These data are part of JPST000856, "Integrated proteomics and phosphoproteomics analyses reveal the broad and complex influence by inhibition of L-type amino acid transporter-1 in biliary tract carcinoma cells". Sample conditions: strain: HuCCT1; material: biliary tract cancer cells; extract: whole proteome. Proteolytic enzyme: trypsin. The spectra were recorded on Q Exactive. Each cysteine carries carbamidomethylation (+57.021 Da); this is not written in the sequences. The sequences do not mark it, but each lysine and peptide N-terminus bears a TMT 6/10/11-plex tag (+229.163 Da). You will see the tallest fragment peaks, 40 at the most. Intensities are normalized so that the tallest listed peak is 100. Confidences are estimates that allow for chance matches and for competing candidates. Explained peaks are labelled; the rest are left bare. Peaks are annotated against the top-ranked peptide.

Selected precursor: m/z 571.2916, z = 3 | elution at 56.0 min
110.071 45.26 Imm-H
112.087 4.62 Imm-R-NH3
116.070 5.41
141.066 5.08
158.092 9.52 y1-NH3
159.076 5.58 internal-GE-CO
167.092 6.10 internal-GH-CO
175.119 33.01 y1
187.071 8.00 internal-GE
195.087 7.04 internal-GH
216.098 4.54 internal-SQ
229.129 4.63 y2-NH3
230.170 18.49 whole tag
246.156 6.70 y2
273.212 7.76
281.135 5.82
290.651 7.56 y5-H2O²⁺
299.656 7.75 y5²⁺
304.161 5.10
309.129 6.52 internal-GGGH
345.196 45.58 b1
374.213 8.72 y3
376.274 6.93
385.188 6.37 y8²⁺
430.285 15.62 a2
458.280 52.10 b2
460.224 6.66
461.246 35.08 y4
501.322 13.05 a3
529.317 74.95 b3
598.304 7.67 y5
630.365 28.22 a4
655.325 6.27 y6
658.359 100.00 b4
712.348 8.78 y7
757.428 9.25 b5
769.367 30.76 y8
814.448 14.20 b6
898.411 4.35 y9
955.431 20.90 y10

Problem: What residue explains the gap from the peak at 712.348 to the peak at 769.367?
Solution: Observed 57.019, residue mass 57.021, matched to glycine (G).

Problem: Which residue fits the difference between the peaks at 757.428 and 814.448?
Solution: Observed difference: 57.020. Matching residue: glycine (G). Residue mass: 57.021.

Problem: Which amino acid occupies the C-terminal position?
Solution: Arginine, written R.

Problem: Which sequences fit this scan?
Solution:
1. DLAEVGEGGGHSQAR (99%)

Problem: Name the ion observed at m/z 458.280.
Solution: Peak at m/z 458.280, assigned b2: the first 2 residues (DL), charge 1+.